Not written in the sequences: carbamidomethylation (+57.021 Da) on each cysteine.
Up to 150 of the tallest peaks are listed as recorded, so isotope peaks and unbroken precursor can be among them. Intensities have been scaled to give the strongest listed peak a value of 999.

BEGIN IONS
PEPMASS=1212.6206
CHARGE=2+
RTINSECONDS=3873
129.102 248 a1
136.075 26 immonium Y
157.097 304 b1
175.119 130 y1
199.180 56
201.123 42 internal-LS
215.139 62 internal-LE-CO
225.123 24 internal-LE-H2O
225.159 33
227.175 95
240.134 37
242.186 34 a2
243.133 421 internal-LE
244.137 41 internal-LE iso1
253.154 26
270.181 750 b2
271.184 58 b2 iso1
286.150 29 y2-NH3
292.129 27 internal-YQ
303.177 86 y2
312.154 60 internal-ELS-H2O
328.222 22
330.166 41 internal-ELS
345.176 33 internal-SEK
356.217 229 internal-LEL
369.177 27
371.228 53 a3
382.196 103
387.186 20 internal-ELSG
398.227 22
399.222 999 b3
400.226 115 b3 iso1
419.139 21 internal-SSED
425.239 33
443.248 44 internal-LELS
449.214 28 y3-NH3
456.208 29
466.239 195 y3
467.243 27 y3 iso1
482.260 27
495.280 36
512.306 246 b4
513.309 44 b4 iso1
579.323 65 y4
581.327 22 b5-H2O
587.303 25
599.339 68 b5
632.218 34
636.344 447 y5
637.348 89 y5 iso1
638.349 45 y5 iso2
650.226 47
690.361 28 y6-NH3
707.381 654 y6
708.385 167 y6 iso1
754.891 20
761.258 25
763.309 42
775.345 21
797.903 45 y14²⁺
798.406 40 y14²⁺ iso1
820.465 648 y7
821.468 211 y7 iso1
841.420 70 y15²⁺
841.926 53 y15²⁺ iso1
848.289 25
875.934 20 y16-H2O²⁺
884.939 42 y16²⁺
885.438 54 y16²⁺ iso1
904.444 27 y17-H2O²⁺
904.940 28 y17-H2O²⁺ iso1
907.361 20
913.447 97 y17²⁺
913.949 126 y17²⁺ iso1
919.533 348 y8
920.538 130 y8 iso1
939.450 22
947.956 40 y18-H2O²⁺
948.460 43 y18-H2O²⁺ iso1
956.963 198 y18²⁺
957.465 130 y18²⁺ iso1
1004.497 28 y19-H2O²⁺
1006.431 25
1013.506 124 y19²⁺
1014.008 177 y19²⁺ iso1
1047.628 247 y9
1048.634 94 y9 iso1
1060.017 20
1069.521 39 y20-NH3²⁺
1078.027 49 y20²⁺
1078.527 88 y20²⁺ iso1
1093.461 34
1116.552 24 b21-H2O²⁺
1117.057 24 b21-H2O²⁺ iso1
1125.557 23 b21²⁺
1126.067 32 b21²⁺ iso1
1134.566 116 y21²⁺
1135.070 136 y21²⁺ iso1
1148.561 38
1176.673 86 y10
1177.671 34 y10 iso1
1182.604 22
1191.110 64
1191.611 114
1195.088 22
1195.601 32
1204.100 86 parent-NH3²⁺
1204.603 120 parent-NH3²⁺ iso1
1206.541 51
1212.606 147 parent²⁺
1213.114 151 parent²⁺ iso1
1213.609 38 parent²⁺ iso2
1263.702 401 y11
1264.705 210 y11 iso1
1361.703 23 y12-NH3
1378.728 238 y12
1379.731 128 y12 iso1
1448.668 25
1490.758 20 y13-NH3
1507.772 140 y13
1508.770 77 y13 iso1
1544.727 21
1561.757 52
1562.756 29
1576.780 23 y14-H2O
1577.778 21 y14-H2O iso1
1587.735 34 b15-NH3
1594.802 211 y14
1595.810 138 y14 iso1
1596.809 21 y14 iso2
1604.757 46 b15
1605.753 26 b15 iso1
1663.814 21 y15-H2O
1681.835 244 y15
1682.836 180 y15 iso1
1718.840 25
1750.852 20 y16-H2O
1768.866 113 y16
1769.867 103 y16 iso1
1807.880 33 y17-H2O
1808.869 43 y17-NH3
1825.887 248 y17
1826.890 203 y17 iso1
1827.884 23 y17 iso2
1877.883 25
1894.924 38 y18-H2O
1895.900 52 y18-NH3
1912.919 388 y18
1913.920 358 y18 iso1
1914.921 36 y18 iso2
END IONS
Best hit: (+43.01)-ILELSGSSSEDSEKVIAGLYQR
Confidence in the match: almost certain, 99%
Mass error: +3.6 ppm; Bonds covered: 21 of 21; From protein: DNA-dependent protein kinase catalytic subunit (PRKDC, P78527); Residues: 3359-3380; Species: Homo sapiens; Neutral mass: 2423.227 Da

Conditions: The sample material stems from Homo sapiens. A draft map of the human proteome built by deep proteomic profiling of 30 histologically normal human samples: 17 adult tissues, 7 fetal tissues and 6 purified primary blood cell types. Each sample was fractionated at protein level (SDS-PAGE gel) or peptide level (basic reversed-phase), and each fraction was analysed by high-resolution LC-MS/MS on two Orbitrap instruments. Sample conditions: clinical group: histologically normal; time: fetal; material: testis; extract: basic reversed-phase peptide fractionation; method: basic reversed-phase fractionation, LTQ Orbitrap Elite; fraction: 28. Protease for the digest: trypsin. Fragmentation was carried out by HCD.